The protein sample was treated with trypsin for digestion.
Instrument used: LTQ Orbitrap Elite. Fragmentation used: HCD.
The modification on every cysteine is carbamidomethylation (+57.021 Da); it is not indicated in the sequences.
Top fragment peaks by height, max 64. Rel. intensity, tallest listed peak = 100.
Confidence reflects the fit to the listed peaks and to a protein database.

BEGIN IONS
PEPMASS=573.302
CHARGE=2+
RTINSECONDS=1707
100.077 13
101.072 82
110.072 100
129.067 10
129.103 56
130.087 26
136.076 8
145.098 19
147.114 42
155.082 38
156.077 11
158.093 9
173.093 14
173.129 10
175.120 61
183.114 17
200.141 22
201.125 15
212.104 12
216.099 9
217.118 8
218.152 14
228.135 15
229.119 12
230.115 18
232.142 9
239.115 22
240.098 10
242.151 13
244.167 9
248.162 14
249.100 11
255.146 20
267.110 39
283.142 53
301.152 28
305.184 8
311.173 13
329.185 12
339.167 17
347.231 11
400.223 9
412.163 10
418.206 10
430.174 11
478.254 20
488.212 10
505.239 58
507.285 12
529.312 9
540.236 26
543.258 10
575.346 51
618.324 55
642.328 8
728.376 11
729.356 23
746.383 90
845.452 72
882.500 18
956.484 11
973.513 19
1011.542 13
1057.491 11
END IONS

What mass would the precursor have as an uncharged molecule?
Neutral mass: 1144.589 Da; formula: (m/z − 1.00728) × 2.

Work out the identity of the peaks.
y6 (746.383), Imm-Q (101.072), y7 (845.452), y1 (175.120), y4 (505.239), y5 (618.324), b3-18 (283.142), b2-18 (155.082), b3 (301.152), y6-17 (729.356), int(QV-28) (200.141), y8-18^2 (478.254), a2 (145.098), y8 (973.513), int(TQ) (230.115), int(LS-18) (183.114), int(QV) (228.135), int(LS) (201.125), b2 (173.093), int(QL) (242.151), int(TQV-18) (311.173), int(TQV) (329.185), int(TQ-18) (212.104), y8-17 (956.484), y6-18 (728.376), y4-17 (488.212), y3 (418.206), int(LS-28) (173.129), int(SQ) (216.099), y1-17 (158.093), b4 (400.223)

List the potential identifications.
ATQVQLSQDR (99%)

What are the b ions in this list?
b2, b3 and b4.

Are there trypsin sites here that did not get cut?
No missed cleavages.

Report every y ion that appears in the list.
y1, y3, y4, y5, y6, y7 and y8.

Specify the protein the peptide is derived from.
NTF2 domain-containing protein (CAALFM_C604290WA, A0A1D8PQC8), residues 46 to 55.